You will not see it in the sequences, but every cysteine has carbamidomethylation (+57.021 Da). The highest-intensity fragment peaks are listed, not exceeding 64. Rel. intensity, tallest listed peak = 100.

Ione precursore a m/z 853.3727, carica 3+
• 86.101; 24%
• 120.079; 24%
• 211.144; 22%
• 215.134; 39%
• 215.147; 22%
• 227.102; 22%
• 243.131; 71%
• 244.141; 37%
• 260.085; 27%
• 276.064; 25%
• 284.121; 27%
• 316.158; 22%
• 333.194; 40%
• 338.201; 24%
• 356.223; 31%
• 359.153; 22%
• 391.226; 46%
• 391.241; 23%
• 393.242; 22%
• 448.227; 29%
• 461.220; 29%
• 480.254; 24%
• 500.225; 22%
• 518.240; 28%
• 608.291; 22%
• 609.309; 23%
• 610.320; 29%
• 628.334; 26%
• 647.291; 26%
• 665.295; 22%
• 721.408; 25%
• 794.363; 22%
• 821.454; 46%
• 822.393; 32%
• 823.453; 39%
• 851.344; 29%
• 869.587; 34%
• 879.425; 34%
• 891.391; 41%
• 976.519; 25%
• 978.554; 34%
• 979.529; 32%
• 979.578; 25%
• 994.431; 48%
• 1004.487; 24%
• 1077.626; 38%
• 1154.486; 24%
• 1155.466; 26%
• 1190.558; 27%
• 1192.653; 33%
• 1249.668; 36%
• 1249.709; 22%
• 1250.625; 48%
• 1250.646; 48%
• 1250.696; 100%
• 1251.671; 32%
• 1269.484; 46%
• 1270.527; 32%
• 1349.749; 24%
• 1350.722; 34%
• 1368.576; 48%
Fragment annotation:
- y2 +WK, 333.194
- y3 +D, 448.227
- y6 +CTI, 822.393
- y8 +DG, 994.431
- y10 +DC, 1269.484
- y11 +V, 1368.576
- b3 +ADP, 284.121
- b6 +FSF, 665.295
- b8 +EG, 851.344
- b11 +PEI, 1190.558
- b6-H2O, 647.291
- immonium F, 120.079
Top candidate: ADPFSFEGPEIVDCDGCTIDWK
Est. probability: 90%
Other contenders: nothing close
Precursor error: +7.2 ppm | Share of listed intensity explained: 20% | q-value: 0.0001 | Protein match: Nucleosome assembly protein 1-like 4 (NAP1L4, Q99733) | Species: Homo sapiens | Neutral mass: 2557.096 Da

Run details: Organism of origin: Homo sapiens. Digestion of the proteins employed trypsin. MS used: TripleTOF 5600.